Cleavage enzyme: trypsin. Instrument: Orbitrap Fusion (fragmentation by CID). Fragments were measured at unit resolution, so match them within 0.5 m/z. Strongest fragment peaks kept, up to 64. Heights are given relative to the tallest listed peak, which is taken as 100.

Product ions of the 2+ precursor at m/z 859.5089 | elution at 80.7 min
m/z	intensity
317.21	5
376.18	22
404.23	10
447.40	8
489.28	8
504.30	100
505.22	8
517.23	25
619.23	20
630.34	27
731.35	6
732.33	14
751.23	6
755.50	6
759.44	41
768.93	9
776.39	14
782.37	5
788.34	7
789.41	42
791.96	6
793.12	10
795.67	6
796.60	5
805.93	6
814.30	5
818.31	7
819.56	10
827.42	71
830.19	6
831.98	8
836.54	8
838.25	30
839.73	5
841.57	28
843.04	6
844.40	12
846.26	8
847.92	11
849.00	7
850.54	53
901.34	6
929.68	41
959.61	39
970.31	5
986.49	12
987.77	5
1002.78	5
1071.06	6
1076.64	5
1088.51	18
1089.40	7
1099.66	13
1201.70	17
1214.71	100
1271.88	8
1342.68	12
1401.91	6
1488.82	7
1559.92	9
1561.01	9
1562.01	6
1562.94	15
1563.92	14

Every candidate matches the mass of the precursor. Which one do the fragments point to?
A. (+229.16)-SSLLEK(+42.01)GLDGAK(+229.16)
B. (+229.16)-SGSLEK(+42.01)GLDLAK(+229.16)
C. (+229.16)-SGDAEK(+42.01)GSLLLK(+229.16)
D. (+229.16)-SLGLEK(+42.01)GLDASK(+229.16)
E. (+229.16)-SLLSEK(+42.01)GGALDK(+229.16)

A - (+229.16)-SSLLEK(+42.01)GLDGAK(+229.16).

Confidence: high
Fragment matches: 317.21 b1; 376.18 y1 or a2; 404.23 b2; 447.40 y2; 489.28 a3; 504.30 y3; 505.22 y3+i; 517.23 b3; 619.23 y4; 630.34 b4; 731.35 a5; 732.33 y5; 759.44 b5; 789.41 y6; 850.54 precursor-H2O^2; 929.68 b6; 959.61 y7; 986.49 b7; 1088.51 y8; 1089.40 y8+i; 1099.66 b8; 1201.70 y9; 1214.71 b9; 1342.68 b11; 1401.91 y11